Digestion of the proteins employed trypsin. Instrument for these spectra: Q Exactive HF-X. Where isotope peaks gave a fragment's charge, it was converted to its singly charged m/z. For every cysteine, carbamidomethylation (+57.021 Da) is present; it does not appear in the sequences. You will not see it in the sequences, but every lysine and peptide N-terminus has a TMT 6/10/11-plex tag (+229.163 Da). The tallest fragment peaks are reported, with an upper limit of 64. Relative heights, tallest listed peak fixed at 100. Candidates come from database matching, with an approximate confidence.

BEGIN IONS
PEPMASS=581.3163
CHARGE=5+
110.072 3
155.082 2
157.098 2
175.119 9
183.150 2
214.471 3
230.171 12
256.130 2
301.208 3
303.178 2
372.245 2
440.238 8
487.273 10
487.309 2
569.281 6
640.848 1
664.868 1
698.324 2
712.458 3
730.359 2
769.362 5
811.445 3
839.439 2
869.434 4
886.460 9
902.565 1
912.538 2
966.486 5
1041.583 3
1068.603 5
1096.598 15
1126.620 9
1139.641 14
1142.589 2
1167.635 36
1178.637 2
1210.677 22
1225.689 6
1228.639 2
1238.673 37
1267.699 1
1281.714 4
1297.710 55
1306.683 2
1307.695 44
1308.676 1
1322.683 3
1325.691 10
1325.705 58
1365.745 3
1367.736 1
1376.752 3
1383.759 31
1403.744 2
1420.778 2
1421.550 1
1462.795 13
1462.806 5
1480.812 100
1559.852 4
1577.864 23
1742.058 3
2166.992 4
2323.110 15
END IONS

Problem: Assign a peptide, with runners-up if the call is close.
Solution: AADGGERPLAASPPGTVKAEEHQR (99%)

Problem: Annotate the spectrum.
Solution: [(1480.812, "y11"), (1325.705, "b12"), (1297.710, "a12"), (1307.695, "b12-H2O"), (1238.673, "b11"), (1167.635, "b10"), (1383.759, "y10"), (1577.864, "y12"), (1210.677, "a11"), (1096.598, "b9"), (1139.641, "a10"), (1462.795, "y11-H2O"), (230.171, "intact tag"), (487.273, "b3"), (1126.620, "y7"), (886.460, "b7"), (175.119, "y1"), (440.238, "y3"), (1225.689, "y8"), (569.281, "y4"), (1068.603, "a9"), (769.362, "y6"), (966.486, "b8-NH3"), (869.434, "b7-NH3"), (1559.852, "y12-H2O"), (110.072, "H immonium"), (1365.745, "y10-H2O"), (712.458, "int. PGTVK"), (301.208, "b1"), (372.245, "b2"), (303.178, "y2"), (839.439, "b16 2+"), (698.324, "y5"), (730.359, "b6"), (155.082, "int. PG"), (256.130, "int. ASP"), (1308.676, "b12-NH3")]